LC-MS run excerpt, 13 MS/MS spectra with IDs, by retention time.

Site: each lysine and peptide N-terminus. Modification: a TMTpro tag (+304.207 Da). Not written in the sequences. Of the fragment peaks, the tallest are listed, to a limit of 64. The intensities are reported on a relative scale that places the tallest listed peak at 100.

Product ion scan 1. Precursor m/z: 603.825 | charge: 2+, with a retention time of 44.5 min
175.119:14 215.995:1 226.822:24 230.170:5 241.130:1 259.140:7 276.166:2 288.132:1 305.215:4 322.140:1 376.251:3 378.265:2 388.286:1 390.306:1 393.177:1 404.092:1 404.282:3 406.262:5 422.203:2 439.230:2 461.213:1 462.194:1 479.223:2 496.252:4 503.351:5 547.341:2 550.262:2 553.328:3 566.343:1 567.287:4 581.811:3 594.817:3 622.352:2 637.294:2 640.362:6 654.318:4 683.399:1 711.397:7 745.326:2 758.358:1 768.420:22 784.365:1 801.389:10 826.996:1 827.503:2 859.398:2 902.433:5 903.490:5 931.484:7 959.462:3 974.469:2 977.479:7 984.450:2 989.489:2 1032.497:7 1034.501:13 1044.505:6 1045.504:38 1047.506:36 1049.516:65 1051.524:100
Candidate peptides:
- TFSAGYTR, 99%
Ions assigned:
175.119 14 y_1
215.995 1 unassigned
226.822 24 unassigned
230.170 5 unassigned
241.130 1 unassigned
259.140 7 y_2-NH3
276.166 2 y_2
288.132 1 unassigned
305.215 4 intact tag
322.140 1 internal GYT
376.251 3 unassigned
378.265 2 a_1
388.286 1 unassigned
390.306 1 unassigned
393.177 1 internal AGYT
404.092 1 unassigned
404.282 3 unassigned
406.262 5 b_1
422.203 2 y_3-NH3
439.230 2 y_3
461.213 1 unassigned
462.194 1 unassigned
479.223 2 y_4-NH3
496.252 4 y_4
503.351 5 unassigned
547.341 2 unassigned
550.262 2 y_5-NH3
553.328 3 b_2
566.343 1 unassigned
567.287 4 y_5
581.811 3 unassigned
594.817 3 prec-H2O^2+
622.352 2 b_3-H2O
637.294 2 y_6-NH3
640.362 6 b_3
654.318 4 y_6
683.399 1 a_4
711.397 7 b_4
745.326 2 unassigned
758.358 1 unassigned
768.420 22 b_5
784.365 1 y_7-NH3
801.389 10 y_7
826.996 1 unassigned
827.503 2 unassigned
859.398 2 unassigned
902.433 5 unassigned
903.490 5 a_6
931.484 7 b_6
959.462 3 unassigned
974.469 2 unassigned
977.479 7 unassigned
984.450 2 unassigned
989.489 2 unassigned
1032.497 7 unassigned
1034.501 13 unassigned
1044.505 6 unassigned
1045.504 38 unassigned
1047.506 36 unassigned
1049.516 65 unassigned
1051.524 100 unassigned

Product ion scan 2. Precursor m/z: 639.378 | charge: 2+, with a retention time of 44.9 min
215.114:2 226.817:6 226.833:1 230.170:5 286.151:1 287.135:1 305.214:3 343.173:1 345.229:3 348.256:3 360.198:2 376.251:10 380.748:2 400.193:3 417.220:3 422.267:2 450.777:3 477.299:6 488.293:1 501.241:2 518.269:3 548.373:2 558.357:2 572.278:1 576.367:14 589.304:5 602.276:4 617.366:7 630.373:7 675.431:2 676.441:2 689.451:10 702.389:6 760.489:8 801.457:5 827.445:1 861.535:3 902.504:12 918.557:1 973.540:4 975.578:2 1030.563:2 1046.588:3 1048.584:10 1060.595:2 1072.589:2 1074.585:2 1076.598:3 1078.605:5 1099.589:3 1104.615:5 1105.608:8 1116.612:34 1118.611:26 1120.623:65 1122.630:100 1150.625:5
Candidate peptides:
- ATVLATGGAGR, 99%
Ions assigned:
215.114 2 y_2-NH3
226.817 6 unassigned
226.833 1 unassigned
230.170 5 unassigned
286.151 1 y_3-NH3
287.135 1 internal ATGG
305.214 3 intact tag
343.173 1 y_4-NH3
345.229 3 unassigned
348.256 3 a_1
360.198 2 y_4
376.251 10 b_1
380.748 2 unassigned
400.193 3 y_5-NH3
417.220 3 y_5
422.267 2 unassigned
450.777 3 unassigned
477.299 6 b_2
488.293 1 unassigned
501.241 2 y_6-NH3
518.269 3 y_6
548.373 2 a_3
558.357 2 b_3-H2O
572.278 1 y_7-NH3
576.367 14 b_3
589.304 5 y_7
602.276 4 unassigned
617.366 7 unassigned
630.373 7 prec-H2O^2+
675.431 2 unassigned
676.441 2 unassigned
689.451 10 b_4
702.389 6 y_8
760.489 8 b_5
801.457 5 y_9
827.445 1 unassigned
861.535 3 b_6
902.504 12 y_10
918.557 1 b_7
973.540 4 unassigned
975.578 2 b_8
1030.563 2 unassigned
1046.588 3 unassigned
1048.584 10 unassigned
1060.595 2 unassigned
1072.589 2 unassigned
1074.585 2 unassigned
1076.598 3 unassigned
1078.605 5 unassigned
1099.589 3 unassigned
1104.615 5 unassigned
1105.608 8 unassigned
1116.612 34 unassigned
1118.611 26 unassigned
1120.623 65 unassigned
1122.630 100 unassigned
1150.625 5 unassigned

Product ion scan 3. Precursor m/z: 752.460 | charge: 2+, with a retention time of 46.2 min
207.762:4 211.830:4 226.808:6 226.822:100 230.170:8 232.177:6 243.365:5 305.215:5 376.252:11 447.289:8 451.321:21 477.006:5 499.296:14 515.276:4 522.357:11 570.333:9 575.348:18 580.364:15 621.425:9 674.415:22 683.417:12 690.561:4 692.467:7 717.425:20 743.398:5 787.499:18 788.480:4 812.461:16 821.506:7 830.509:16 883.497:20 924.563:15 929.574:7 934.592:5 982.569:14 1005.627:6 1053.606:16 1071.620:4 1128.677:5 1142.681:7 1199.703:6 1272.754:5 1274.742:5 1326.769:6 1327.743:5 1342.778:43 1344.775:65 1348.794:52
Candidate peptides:
- GHALEAVAK, 99%
Ions assigned:
207.762 4 unassigned
211.830 4 unassigned
226.808 6 unassigned
226.822 100 unassigned
230.170 8 unassigned
232.177 6 unassigned
243.365 5 unassigned
305.215 5 intact tag
376.252 11 unassigned
447.289 8 unassigned
451.321 21 y_1
477.006 5 unassigned
499.296 14 b_2
515.276 4 unassigned
522.357 11 y_2
570.333 9 b_3
575.348 18 unassigned
580.364 15 unassigned
621.425 9 y_3
674.415 22 unassigned
683.417 12 b_4
690.561 4 unassigned
692.467 7 y_4
717.425 20 unassigned
743.398 5 unassigned
787.499 18 unassigned
788.480 4 unassigned
812.461 16 b_5
821.506 7 y_5
830.509 16 unassigned
883.497 20 b_6
924.563 15 unassigned
929.574 7 unassigned
934.592 5 y_6
982.569 14 b_7
1005.627 6 y_7
1053.606 16 b_8
1071.620 4 unassigned
1128.677 5 unassigned
1142.681 7 y_8
1199.703 6 unassigned
1272.754 5 unassigned
1274.742 5 unassigned
1326.769 6 unassigned
1327.743 5 unassigned
1342.778 43 unassigned
1344.775 65 unassigned
1348.794 52 unassigned

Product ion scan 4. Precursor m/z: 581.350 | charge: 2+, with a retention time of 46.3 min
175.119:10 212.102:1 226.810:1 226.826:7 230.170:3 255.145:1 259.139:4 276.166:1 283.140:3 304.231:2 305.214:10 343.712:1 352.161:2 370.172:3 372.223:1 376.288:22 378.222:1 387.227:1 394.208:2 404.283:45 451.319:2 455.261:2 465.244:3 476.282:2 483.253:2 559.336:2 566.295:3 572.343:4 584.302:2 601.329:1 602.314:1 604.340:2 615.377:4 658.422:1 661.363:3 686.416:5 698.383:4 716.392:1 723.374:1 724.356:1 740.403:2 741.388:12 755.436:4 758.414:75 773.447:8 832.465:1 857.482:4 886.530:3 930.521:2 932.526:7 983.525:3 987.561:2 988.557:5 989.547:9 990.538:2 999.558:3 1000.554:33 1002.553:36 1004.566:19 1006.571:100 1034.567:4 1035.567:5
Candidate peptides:
- VPGGASLTR, 99%
Ions assigned:
175.119 10 y_1
212.102 1 internal PGG
226.810 1 unassigned
226.826 7 unassigned
230.170 3 unassigned
255.145 1 unassigned
259.139 4 y_2-NH3
276.166 1 y_2
283.140 3 internal PGGA
304.231 2 unassigned
305.214 10 intact tag
343.712 1 unassigned
352.161 2 unassigned
370.172 3 internal PGGAS
372.223 1 y_3-NH3
376.288 22 a_1
378.222 1 unassigned
387.227 1 unassigned
394.208 2 unassigned
404.283 45 b_1
451.319 2 unassigned
455.261 2 unassigned
465.244 3 unassigned
476.282 2 y_4
483.253 2 internal PGGASL
559.336 2 unassigned
566.295 3 unassigned
572.343 4 prec-H2O^2+
584.302 2 unassigned
601.329 1 unassigned
602.314 1 unassigned
604.340 2 y_6
615.377 4 b_4
658.422 1 a_5
661.363 3 y_7
686.416 5 b_5
698.383 4 unassigned
716.392 1 unassigned
723.374 1 unassigned
724.356 1 unassigned
740.403 2 y_8-H2O
741.388 12 y_8-NH3
755.436 4 b_6-H2O
758.414 75 y_8
773.447 8 b_6
832.465 1 unassigned
857.482 4 unassigned
886.530 3 b_7
930.521 2 unassigned
932.526 7 unassigned
983.525 3 unassigned
987.561 2 unassigned
988.557 5 unassigned
989.547 9 unassigned
990.538 2 unassigned
999.558 3 unassigned
1000.554 33 unassigned
1002.553 36 unassigned
1004.566 19 unassigned
1006.571 100 unassigned
1034.567 4 unassigned
1035.567 5 unassigned

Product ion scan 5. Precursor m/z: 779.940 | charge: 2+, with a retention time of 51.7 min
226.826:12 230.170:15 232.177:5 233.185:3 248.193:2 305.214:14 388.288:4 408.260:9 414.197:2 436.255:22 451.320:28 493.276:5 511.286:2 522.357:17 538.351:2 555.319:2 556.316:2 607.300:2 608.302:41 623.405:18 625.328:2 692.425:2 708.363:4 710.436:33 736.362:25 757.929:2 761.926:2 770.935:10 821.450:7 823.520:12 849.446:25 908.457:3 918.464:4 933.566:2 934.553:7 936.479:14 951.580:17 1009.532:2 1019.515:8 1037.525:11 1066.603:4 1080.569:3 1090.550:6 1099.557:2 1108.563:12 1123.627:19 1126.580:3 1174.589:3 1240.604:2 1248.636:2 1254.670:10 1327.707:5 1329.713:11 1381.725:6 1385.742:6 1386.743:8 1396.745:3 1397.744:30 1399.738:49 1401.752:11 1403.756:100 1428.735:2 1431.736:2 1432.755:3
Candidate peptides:
- MGDQLSTAK, 99%
Ions assigned:
226.826 12 unassigned
230.170 15 unassigned
232.177 5 unassigned
233.185 3 unassigned
248.193 2 unassigned
305.214 14 intact tag
388.288 4 unassigned
408.260 9 a_1
414.197 2 internal GDQL
436.255 22 b_1
451.320 28 y_1
493.276 5 b_2
511.286 2 unassigned
522.357 17 y_2
538.351 2 unassigned
555.319 2 unassigned
556.316 2 unassigned
607.300 2 unassigned
608.302 41 b_3
623.405 18 y_3
625.328 2 unassigned
692.425 2 y_4-H2O
708.363 4 a_4
710.436 33 y_4
736.362 25 b_4
757.929 2 unassigned
761.926 2 unassigned
770.935 10 prec-H2O^2+
821.450 7 a_5
823.520 12 y_5
849.446 25 b_5
908.457 3 unassigned
918.464 4 b_6-H2O
933.566 2 y_6-H2O
934.553 7 y_6-NH3
936.479 14 b_6
951.580 17 y_6
1009.532 2 a_7
1019.515 8 b_7-H2O
1037.525 11 b_7
1066.603 4 y_7
1080.569 3 a_8
1090.550 6 b_8-H2O
1099.557 2 unassigned
1108.563 12 b_8
1123.627 19 y_8
1126.580 3 unassigned
1174.589 3 unassigned
1240.604 2 unassigned
1248.636 2 unassigned
1254.670 10 unassigned
1327.707 5 unassigned
1329.713 11 unassigned
1381.725 6 unassigned
1385.742 6 unassigned
1386.743 8 unassigned
1396.745 3 unassigned
1397.744 30 unassigned
1399.738 49 unassigned
1401.752 11 unassigned
1403.756 100 unassigned
1428.735 2 unassigned
1431.736 2 unassigned
1432.755 3 unassigned

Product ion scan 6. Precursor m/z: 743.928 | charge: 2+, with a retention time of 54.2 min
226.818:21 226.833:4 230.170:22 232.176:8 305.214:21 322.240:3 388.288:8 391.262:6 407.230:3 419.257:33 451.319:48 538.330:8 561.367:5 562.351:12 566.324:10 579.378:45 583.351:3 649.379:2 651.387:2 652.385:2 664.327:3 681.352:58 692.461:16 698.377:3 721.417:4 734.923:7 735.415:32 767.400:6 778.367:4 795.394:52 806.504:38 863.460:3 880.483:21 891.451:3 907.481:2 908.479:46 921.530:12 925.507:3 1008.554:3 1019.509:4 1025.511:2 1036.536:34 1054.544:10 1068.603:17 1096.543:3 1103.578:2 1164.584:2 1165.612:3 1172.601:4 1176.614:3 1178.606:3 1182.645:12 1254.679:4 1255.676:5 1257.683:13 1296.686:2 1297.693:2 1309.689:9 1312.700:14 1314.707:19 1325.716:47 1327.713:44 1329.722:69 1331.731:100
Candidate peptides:
- NFDNIQK, 99%
Ions assigned:
226.818 21 unassigned
226.833 4 unassigned
230.170 22 unassigned
232.176 8 unassigned
305.214 21 intact tag
322.240 3 unassigned
388.288 8 unassigned
391.262 6 a_1
407.230 3 unassigned
419.257 33 b_1
451.319 48 y_1
538.330 8 a_2
561.367 5 y_2-H2O
562.351 12 y_2-NH3
566.324 10 b_2
579.378 45 y_2
583.351 3 unassigned
649.379 2 unassigned
651.387 2 unassigned
652.385 2 unassigned
664.327 3 b_3-NH3
681.352 58 b_3
692.461 16 y_3
698.377 3 unassigned
721.417 4 unassigned
734.923 7 prec-H2O^2+
735.415 32 prec-NH3^2+
767.400 6 a_4
778.367 4 b_4-NH3
795.394 52 b_4
806.504 38 y_4
863.460 3 unassigned
880.483 21 a_5
891.451 3 b_5-NH3
907.481 2 unassigned
908.479 46 b_5
921.530 12 y_5
925.507 3 unassigned
1008.554 3 unassigned
1019.509 4 b_6-NH3
1025.511 2 unassigned
1036.536 34 b_6
1054.544 10 unassigned
1068.603 17 y_6
1096.543 3 unassigned
1103.578 2 unassigned
1164.584 2 unassigned
1165.612 3 unassigned
1172.601 4 unassigned
1176.614 3 unassigned
1178.606 3 unassigned
1182.645 12 unassigned
1254.679 4 unassigned
1255.676 5 unassigned
1257.683 13 unassigned
1296.686 2 unassigned
1297.693 2 unassigned
1309.689 9 unassigned
1312.700 14 unassigned
1314.707 19 unassigned
1325.716 47 unassigned
1327.713 44 unassigned
1329.722 69 unassigned
1331.731 100 unassigned

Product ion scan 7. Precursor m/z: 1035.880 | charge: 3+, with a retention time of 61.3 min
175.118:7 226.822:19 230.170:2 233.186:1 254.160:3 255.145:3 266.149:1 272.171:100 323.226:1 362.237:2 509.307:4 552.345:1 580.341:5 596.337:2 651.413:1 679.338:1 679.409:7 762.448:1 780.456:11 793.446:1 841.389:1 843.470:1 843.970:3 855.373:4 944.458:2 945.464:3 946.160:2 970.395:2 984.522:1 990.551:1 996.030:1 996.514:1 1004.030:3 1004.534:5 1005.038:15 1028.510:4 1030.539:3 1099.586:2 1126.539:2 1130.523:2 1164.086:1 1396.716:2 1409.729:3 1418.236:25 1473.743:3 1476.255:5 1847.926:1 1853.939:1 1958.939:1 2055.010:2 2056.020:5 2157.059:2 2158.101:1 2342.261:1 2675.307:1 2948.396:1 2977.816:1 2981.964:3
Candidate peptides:
- GFAVTPPELTKDDERYPGHDPR, 90%
Ions assigned:
175.118 7 y_1
226.822 19 unassigned
230.170 2 unassigned
233.186 1 unassigned
254.160 3 y_2-H2O
255.145 3 y_2-NH3
266.149 1 unassigned
272.171 100 y_2
323.226 1 unassigned
362.237 2 b_1
509.307 4 b_2
552.345 1 a_3
580.341 5 b_3
596.337 2 unassigned
651.413 1 a_4
679.338 1 unassigned
679.409 7 b_4
762.448 1 b_5-H2O
780.456 11 b_5
793.446 1 unassigned
841.389 1 y_7
843.470 1 unassigned
843.970 3 unassigned
855.373 4 unassigned
944.458 2 unassigned
945.464 3 y_13^2+
946.160 2 unassigned
970.395 2 unassigned
984.522 1 unassigned
990.551 1 b_13^2+
996.030 1 unassigned
996.514 1 unassigned
1004.030 3 unassigned
1004.534 5 unassigned
1005.038 15 unassigned
1028.510 4 unassigned
1030.539 3 unassigned
1099.586 2 unassigned
1126.539 2 y_9
1130.523 2 unassigned
1164.086 1 unassigned
1396.716 2 unassigned
1409.729 3 unassigned
1418.236 25 unassigned
1473.743 3 unassigned
1476.255 5 unassigned
1847.926 1 unassigned
1853.939 1 unassigned
1958.939 1 unassigned
2055.010 2 unassigned
2056.020 5 unassigned
2157.059 2 unassigned
2158.101 1 unassigned
2342.261 1 unassigned
2675.307 1 unassigned
2948.396 1 unassigned
2977.816 1 unassigned
2981.964 3 unassigned

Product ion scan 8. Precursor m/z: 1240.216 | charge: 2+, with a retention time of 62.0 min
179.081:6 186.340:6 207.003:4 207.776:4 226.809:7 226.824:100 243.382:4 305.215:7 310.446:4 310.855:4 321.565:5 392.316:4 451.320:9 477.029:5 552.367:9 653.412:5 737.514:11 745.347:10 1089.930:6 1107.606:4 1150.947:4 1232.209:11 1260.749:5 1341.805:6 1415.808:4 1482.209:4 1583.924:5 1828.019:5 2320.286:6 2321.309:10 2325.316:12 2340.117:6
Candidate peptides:
- KAEQYLLENETTK, 99%
Ions assigned:
179.081 6 unassigned
186.340 6 unassigned
207.003 4 unassigned
207.776 4 unassigned
226.809 7 unassigned
226.824 100 unassigned
243.382 4 unassigned
305.215 7 intact tag
310.446 4 unassigned
310.855 4 unassigned
321.565 5 unassigned
392.316 4 unassigned
451.320 9 y_1
477.029 5 unassigned
552.367 9 y_2
653.412 5 y_3
737.514 11 b_1
745.347 10 unassigned
1089.930 6 unassigned
1107.606 4 unassigned
1150.947 4 unassigned
1232.209 11 unassigned
1260.749 5 unassigned
1341.805 6 b_6
1415.808 4 unassigned
1482.209 4 unassigned
1583.924 5 b_8
1828.019 5 unassigned
2320.286 6 unassigned
2321.309 10 unassigned
2325.316 12 unassigned
2340.117 6 unassigned

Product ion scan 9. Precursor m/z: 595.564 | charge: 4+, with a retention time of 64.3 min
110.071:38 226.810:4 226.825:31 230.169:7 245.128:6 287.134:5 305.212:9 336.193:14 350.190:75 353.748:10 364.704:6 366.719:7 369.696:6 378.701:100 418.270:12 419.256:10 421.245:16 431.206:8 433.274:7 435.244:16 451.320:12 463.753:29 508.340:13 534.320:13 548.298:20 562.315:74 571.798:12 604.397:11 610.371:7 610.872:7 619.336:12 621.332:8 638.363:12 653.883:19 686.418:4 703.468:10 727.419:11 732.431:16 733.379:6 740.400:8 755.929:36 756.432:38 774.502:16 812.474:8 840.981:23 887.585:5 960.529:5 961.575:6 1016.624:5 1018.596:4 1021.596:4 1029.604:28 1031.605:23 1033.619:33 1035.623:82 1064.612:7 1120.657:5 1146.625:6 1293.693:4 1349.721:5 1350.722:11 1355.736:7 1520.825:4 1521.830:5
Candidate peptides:
- NEANNQEPFWLHSGK, 99%
Ions assigned:
110.071 38 imm(H)
226.810 4 unassigned
226.825 31 unassigned
230.169 7 unassigned
245.128 6 unassigned
287.134 5 unassigned
305.212 9 intact tag
336.193 14 unassigned
350.190 75 unassigned
353.748 10 unassigned
364.704 6 unassigned
366.719 7 y_4^2+
369.696 6 unassigned
378.701 100 unassigned
418.270 12 unassigned
419.256 10 b_1
421.245 16 unassigned
431.206 8 unassigned
433.274 7 unassigned
435.244 16 unassigned
451.320 12 y_1
463.753 29 unassigned
508.340 13 y_2
534.320 13 unassigned
548.298 20 b_2
562.315 74 unassigned
571.798 12 unassigned
604.397 11 unassigned
610.371 7 unassigned
610.872 7 unassigned
619.336 12 b_3
621.332 8 unassigned
638.363 12 y_8^2+
653.883 19 unassigned
686.418 4 unassigned
703.468 10 unassigned
727.419 11 unassigned
732.431 16 y_4
733.379 6 b_4
740.400 8 unassigned
755.929 36 unassigned
756.432 38 unassigned
774.502 16 unassigned
812.474 8 unassigned
840.981 23 unassigned
887.585 5 unassigned
960.529 5 unassigned
961.575 6 unassigned
1016.624 5 unassigned
1018.596 4 unassigned
1021.596 4 unassigned
1029.604 28 unassigned
1031.605 23 unassigned
1033.619 33 unassigned
1035.623 82 unassigned
1064.612 7 unassigned
1120.657 5 unassigned
1146.625 6 unassigned
1293.693 4 unassigned
1349.721 5 unassigned
1350.722 11 unassigned
1355.736 7 unassigned
1520.825 4 unassigned
1521.830 5 unassigned
Another precursor seems to contribute: SIVVAIER, charge 2, m/z 595.87; its peaks: b_3 604.397, y_6 686.418, b_4 703.468, b_5 774.502, b_6 887.585, b_7 1016.624

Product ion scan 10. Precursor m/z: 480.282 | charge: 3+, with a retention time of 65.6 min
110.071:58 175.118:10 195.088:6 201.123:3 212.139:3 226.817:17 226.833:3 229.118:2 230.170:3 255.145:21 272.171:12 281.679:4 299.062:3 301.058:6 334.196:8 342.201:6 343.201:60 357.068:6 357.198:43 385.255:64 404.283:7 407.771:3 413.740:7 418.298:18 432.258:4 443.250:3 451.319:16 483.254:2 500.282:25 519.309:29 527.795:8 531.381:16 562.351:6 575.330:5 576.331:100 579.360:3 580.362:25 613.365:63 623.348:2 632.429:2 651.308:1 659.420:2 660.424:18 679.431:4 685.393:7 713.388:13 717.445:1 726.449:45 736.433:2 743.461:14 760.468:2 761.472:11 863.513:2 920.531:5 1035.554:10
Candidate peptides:
- VDGHLLDLPR, 99%
Ions assigned:
110.071 58 imm(H)
175.118 10 y_1
195.088 6 internal GH
201.123 3 internal LD-CO
212.139 3 unassigned
226.817 17 unassigned
226.833 3 unassigned
229.118 2 internal LD
230.170 3 unassigned
255.145 21 y_2-NH3
272.171 12 y_2
281.679 4 unassigned
299.062 3 unassigned
301.058 6 unassigned
334.196 8 unassigned
342.201 6 internal LLD
343.201 60 unassigned
357.068 6 unassigned
357.198 43 b_4^2+
385.255 64 y_3
404.283 7 b_1
407.771 3 unassigned
413.740 7 b_5^2+
418.298 18 unassigned
432.258 4 y_7^2+
443.250 3 unassigned
451.319 16 unassigned
483.254 2 y_4-NH3
500.282 25 y_4
519.309 29 b_2
527.795 8 b_7^2+
531.381 16 unassigned
562.351 6 unassigned
575.330 5 b_8-H2O^2+
576.331 100 b_3
579.360 3 unassigned
580.362 25 unassigned
613.365 63 y_5
623.348 2 unassigned
632.429 2 unassigned
651.308 1 unassigned
659.420 2 unassigned
660.424 18 unassigned
679.431 4 unassigned
685.393 7 a_4
713.388 13 b_4
717.445 1 unassigned
726.449 45 y_6
736.433 2 unassigned
743.461 14 unassigned
760.468 2 unassigned
761.472 11 unassigned
863.513 2 y_7
920.531 5 y_8
1035.554 10 y_9

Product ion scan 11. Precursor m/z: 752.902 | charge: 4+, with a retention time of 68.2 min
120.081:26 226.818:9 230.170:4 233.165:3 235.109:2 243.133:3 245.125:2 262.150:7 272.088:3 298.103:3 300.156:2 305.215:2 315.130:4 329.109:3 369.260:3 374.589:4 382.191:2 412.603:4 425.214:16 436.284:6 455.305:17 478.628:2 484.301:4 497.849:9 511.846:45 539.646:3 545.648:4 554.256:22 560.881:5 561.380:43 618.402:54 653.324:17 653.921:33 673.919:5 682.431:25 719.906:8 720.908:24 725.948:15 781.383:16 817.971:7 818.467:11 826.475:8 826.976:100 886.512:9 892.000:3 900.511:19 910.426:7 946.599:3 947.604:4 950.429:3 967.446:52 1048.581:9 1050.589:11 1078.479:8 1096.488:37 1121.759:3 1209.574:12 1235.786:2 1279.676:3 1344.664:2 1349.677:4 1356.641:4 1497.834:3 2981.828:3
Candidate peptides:
- KATIVNAGSSDFLEGEQVEYSR, 99%
Ions assigned:
120.081 26 imm(F)
226.818 9 unassigned
230.170 4 unassigned
233.165 3 unassigned
235.109 2 unassigned
243.133 3 internal LE
245.125 2 y_2-NH3
262.150 7 y_2
272.088 3 unassigned
298.103 3 unassigned
300.156 2 internal LEG
305.215 2 intact tag
315.130 4 internal GEQ
329.109 3 unassigned
369.260 3 b_1^2+
374.589 4 unassigned
382.191 2 y_6-H2O^2+
412.603 4 unassigned
425.214 16 y_3
436.284 6 unassigned
455.305 17 b_3^2+
478.628 2 unassigned
484.301 4 unassigned
497.849 9 unassigned
511.846 45 b_4^2+
539.646 3 unassigned
545.648 4 unassigned
554.256 22 y_4
560.881 5 unassigned
561.380 43 b_5^2+
618.402 54 b_6^2+
653.324 17 y_5
653.921 33 b_7^2+
673.919 5 b_8-NH3^2+
682.431 25 b_8^2+
719.906 8 unassigned
720.908 24 unassigned
725.948 15 b_9^2+
781.383 16 y_6
817.971 7 b_11-H2O^2+
818.467 11 b_11-NH3^2+
826.475 8 unassigned
826.976 100 b_11^2+
886.512 9 unassigned
892.000 3 b_12-NH3^2+
900.511 19 b_12^2+
910.426 7 y_7
946.599 3 unassigned
947.604 4 unassigned
950.429 3 y_8-NH3
967.446 52 y_8
1048.581 9 unassigned
1050.589 11 unassigned
1078.479 8 y_9-H2O
1096.488 37 y_9
1121.759 3 b_5
1209.574 12 y_10
1235.786 2 b_6
1279.676 3 unassigned
1344.664 2 unassigned
1349.677 4 unassigned
1356.641 4 y_11
1497.834 3 unassigned
2981.828 3 unassigned

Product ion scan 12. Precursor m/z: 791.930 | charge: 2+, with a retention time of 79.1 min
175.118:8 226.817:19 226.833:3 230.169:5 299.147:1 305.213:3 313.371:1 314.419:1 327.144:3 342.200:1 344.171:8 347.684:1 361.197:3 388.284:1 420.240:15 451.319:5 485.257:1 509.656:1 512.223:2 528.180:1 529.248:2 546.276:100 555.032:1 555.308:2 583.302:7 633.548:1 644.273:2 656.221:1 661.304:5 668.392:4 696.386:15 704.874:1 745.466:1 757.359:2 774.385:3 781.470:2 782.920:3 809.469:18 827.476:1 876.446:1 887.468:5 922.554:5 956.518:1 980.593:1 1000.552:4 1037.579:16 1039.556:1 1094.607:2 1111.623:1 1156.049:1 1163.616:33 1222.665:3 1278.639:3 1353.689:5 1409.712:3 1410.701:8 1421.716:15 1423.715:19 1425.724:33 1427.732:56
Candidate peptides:
- DYLLIDGQWR, 99%
Ions assigned:
175.118 8 y_1
226.817 19 unassigned
226.833 3 unassigned
230.169 5 unassigned
299.147 1 unassigned
305.213 3 intact tag
313.371 1 unassigned
314.419 1 unassigned
327.144 3 unassigned
342.200 1 internal LID
344.171 8 y_2-NH3
347.684 1 unassigned
361.197 3 y_2
388.284 1 unassigned
420.240 15 b_1
451.319 5 unassigned
485.257 1 unassigned
509.656 1 unassigned
512.223 2 unassigned
528.180 1 unassigned
529.248 2 y_4-NH3
546.276 100 y_4
555.032 1 unassigned
555.308 2 a_2
583.302 7 b_2
633.548 1 unassigned
644.273 2 y_5-NH3
656.221 1 unassigned
661.304 5 y_5
668.392 4 a_3
696.386 15 b_3
704.874 1 unassigned
745.466 1 unassigned
757.359 2 y_6-NH3
774.385 3 y_6
781.470 2 a_4
782.920 3 prec-H2O^2+
809.469 18 b_4
827.476 1 unassigned
876.446 1 unassigned
887.468 5 y_7
922.554 5 b_5
956.518 1 unassigned
980.593 1 unassigned
1000.552 4 y_8
1037.579 16 b_6
1039.556 1 unassigned
1094.607 2 b_7
1111.623 1 unassigned
1156.049 1 unassigned
1163.616 33 y_9
1222.665 3 b_8
1278.639 3 unassigned
1353.689 5 unassigned
1409.712 3 unassigned
1410.701 8 unassigned
1421.716 15 unassigned
1423.715 19 unassigned
1425.724 33 unassigned
1427.732 56 unassigned

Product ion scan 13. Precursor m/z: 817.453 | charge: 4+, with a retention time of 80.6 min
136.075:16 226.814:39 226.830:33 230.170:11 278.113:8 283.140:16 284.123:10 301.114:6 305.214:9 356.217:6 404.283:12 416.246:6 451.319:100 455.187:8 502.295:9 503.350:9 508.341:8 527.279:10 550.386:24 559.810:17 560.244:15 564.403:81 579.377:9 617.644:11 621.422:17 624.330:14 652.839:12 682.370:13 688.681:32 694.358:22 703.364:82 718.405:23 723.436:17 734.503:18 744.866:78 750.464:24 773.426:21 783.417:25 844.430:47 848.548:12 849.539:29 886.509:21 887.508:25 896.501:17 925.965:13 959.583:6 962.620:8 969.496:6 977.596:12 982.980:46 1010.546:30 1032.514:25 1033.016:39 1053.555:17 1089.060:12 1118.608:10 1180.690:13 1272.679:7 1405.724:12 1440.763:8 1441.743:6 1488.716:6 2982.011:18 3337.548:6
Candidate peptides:
- RGSVAIDDEGTPGQYNVLIENGILK, 99%
Ions assigned:
136.075 16 imm(Y)
226.814 39 unassigned
226.830 33 unassigned
230.170 11 unassigned
278.113 8 internal YN
283.140 16 internal PGQ
284.123 10 unassigned
301.114 6 internal ENG
305.214 9 intact tag
356.217 6 internal LIE
404.283 12 unassigned
416.246 6 unassigned
451.319 100 y_1
455.187 8 unassigned
502.295 9 b_7^2+
503.350 9 unassigned
508.341 8 unassigned
527.279 10 unassigned
550.386 24 unassigned
559.810 17 b_8^2+
560.244 15 internal PGQYN
564.403 81 y_2
579.377 9 unassigned
617.644 11 unassigned
621.422 17 unassigned
624.330 14 b_9^2+
652.839 12 b_10^2+
682.370 13 unassigned
688.681 32 unassigned
694.358 22 b_11-H2O^2+
703.364 82 b_11^2+
718.405 23 unassigned
723.436 17 unassigned
734.503 18 y_4
744.866 78 unassigned
750.464 24 unassigned
773.426 21 unassigned
783.417 25 unassigned
844.430 47 b_14^2+
848.548 12 y_5
849.539 29 unassigned
886.509 21 unassigned
887.508 25 unassigned
896.501 17 unassigned
925.965 13 b_15^2+
959.583 6 y_6-H2O
962.620 8 unassigned
969.496 6 unassigned
977.596 12 y_6
982.980 46 b_16^2+
1010.546 30 unassigned
1032.514 25 b_17^2+
1033.016 39 b_17^2+ iso1
1053.555 17 unassigned
1089.060 12 b_18^2+
1118.608 10 b_8
1180.690 13 unassigned
1272.679 7 unassigned
1405.724 12 b_11
1440.763 8 unassigned
1441.743 6 unassigned
1488.716 6 unassigned
2982.011 18 unassigned
3337.548 6 unassigned

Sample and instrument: Protease for the digest: trypsin. Spectrometer: Orbitrap Fusion Lumos.